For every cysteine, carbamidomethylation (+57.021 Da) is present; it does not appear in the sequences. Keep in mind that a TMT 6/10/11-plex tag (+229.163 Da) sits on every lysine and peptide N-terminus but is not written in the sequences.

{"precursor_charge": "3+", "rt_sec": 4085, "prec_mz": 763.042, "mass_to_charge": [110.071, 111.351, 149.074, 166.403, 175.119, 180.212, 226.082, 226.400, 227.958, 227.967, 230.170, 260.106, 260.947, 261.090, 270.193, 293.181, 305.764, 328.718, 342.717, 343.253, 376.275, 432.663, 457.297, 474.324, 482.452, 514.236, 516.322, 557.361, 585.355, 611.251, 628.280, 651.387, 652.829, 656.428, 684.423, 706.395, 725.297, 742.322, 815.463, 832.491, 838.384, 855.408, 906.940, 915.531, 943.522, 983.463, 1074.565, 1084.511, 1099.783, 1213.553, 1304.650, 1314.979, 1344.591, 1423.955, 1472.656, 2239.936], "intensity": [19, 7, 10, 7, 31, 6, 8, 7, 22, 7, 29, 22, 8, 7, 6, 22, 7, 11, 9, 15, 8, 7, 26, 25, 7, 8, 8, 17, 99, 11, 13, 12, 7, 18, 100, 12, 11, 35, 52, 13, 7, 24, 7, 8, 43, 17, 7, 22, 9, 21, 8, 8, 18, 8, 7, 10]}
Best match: LNQVMQMETQINNHSDR (99%)
Modifications: only the fixed ones; Formula: C90[13C]4H156N29[15N]O32S2; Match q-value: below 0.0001; Protein: Importin subunit beta (Fs(2)Ket, O18388)
Peak labels:
175.119	y1
514.236	y4
628.280	y5
742.322	y6
855.408	y7
983.463	y8
1084.511	y9
1213.553	y10
1344.591	y11
1472.656	y12
343.253	b1
457.297	b2
585.355	b3
684.423	b4
815.463	b5
943.522	b6
1074.565	b7
1304.650	b9
611.251	y5-NH3
725.297	y6-NH3
838.384	y7-NH3
557.361	a3
656.428	a4
915.531	a6
260.106	int. MQ
261.090	int. ME
110.071	H immonium
230.170	whole tag

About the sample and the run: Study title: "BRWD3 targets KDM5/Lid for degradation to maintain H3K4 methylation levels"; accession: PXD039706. The biological source of the sample is Drosophila melanogaster. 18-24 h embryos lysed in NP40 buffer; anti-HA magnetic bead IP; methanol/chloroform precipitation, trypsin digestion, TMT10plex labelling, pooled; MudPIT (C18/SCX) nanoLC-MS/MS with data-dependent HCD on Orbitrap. Sample conditions: material: embryos; time: 18-24 h after egg laying; extract: anti-HA immunoprecipitation; mixed conditions: BRWD3-HA IP and Oregon-R control IP, 3 replicates each. Proteins were cut into peptides with trypsin. Setup: Orbitrap Fusion, HCD.